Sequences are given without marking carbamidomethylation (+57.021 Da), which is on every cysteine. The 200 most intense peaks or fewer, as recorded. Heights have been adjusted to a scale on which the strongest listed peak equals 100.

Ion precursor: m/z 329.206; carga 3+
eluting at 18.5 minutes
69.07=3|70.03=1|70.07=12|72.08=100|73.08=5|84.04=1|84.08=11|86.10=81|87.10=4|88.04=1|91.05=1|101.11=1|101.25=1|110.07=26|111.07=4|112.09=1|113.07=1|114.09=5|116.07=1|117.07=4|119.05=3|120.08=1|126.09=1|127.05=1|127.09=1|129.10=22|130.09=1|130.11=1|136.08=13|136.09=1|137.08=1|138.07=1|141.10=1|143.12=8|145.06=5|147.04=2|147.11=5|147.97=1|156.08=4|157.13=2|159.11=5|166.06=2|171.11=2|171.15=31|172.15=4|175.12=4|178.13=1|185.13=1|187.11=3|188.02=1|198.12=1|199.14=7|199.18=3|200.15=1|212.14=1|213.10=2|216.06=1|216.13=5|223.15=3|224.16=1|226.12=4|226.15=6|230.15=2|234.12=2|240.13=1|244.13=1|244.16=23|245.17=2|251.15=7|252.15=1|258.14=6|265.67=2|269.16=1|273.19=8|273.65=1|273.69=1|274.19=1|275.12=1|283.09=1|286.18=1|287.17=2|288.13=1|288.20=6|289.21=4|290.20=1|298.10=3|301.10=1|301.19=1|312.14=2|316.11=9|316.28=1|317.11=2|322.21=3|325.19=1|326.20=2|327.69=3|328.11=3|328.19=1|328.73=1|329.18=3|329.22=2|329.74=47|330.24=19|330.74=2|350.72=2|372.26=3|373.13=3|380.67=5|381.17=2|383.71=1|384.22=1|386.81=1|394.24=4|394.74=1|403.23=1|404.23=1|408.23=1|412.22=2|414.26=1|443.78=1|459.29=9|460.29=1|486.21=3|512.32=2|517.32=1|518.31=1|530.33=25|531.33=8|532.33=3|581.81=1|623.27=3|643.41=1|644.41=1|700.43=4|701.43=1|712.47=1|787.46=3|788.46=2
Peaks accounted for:
147.11 → y1
244.16 → y2
372.26 → y3
459.29 → y4
230.15 → y4 2+
530.33 → y5
265.67 → y5 2+
643.41 → y6
322.21 → y6 2+
700.43 → y7
350.72 → y7 2+
787.46 → y8
394.24 → y8 2+
443.78 → y9 2+
199.14 → b2
286.18 → b3
129.10 → y1-H2O
130.09 → y1-NH3
226.15 → y2-H2O
512.32 → y5-H2O
325.19 → b4-H2O
171.15 → a2
117.07 → internal SG-CO
127.05 → internal SG-H2O
143.12 → internal GI-CO
145.06 → internal SG
157.13 → internal IA-CO
159.11 → internal VS-CO
171.11 → internal GI
185.13 → internal IA
187.11 → internal VS
198.12 → internal SK-H2O
216.13 → internal SK
226.12 → internal VSG-H2O
240.13 → internal SGI-H2O
244.13 → internal VSG
258.14 → internal SGI
269.16 → internal ASK-H2O
287.17 → internal ASK
329.18 → internal SGIA
70.07 → imm P
72.08 → imm V
84.08 → imm K-NH3
86.10 → imm L/I
101.11 → imm K
73.08 → imm V 13C
87.10 → imm L/I 13C
130.11 → y1-H2O 13C
172.15 → a2 13C
200.15 → b2 13C
245.17 → y2 13C
394.74 → y8 2+ 13C
460.29 → y4 13C
531.33 → y5 13C
644.41 → y6 13C
701.43 → y7 13C
Best hit: VVSGIASKPK
P(correct): 99%
Other candidates: none
Monoisotopic mass: 984.5968 Da; Cleavages seen: 9 of 9

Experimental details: The sample was obtained from Homo sapiens. Conditions of this sample: strain: K562; treatment: none (nuclear proteome); extract: nuclear extract, FASP digest; method: label-free, SAX fractionation; fraction: SAX pH 11. Cleavage enzyme: trypsin. Fragmentation: HCD.